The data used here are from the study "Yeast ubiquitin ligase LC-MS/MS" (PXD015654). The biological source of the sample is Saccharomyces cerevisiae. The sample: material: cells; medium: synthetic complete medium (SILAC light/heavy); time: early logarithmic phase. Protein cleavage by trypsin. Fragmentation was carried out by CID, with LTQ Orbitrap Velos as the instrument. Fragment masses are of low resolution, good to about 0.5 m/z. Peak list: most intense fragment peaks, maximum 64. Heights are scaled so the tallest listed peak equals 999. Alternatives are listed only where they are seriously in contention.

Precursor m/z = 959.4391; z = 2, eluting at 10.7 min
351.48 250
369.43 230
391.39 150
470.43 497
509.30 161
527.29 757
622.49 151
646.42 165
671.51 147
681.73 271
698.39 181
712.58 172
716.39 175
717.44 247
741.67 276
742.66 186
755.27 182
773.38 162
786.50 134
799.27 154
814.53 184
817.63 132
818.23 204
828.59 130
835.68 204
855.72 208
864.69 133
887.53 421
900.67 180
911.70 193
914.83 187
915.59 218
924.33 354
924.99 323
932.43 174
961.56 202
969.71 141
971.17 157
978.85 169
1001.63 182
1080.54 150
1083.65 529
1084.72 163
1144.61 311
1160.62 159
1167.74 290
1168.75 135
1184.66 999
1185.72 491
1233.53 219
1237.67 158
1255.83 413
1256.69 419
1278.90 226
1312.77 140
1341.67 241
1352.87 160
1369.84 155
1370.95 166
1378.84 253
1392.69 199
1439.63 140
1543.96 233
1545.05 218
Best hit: SSAESSNATNNNTLGTESK(+6.02)
Probability: 0.99
Modified residues: a heavy SILAC label on K19
Chemical formula: C67[13C]6H122N24O36
Theoretical neutral mass: 1916.8655 Da
Share of listed intensity explained: 51%
Protein: Increased sodium tolerance protein 2 (IST2, P38250)
Residues whose order the peaks leave open: S1-E4, E17-K19
What each peak is: 369.43: y3+, 470.43: y4+, 527.29: y5+, 741.67: y7+, 855.72: y8+, 969.71: y9+, 1083.65: y10+, 1184.66: y11+, 1255.83: y12+, 1369.84: y13+, 1543.96: y15+, 835.68: b9+, 1278.90: b13+, 351.48: y3-H2O+, 622.49: y6-H2O+, 1167.74: y11-NH3+, 1352.87: y13-NH3+, 646.42: b7-NH3+, 716.39: b8-H2O+, 717.44: b8-NH3+, 817.63: b9-H2O+, 1160.62: b12-NH3+, 1084.72: y10+ iso1, 1168.75: y11-NH3+ iso1, 1185.72: y11+ iso1, 1370.95: y13+ iso1, 1545.05: y15+ iso1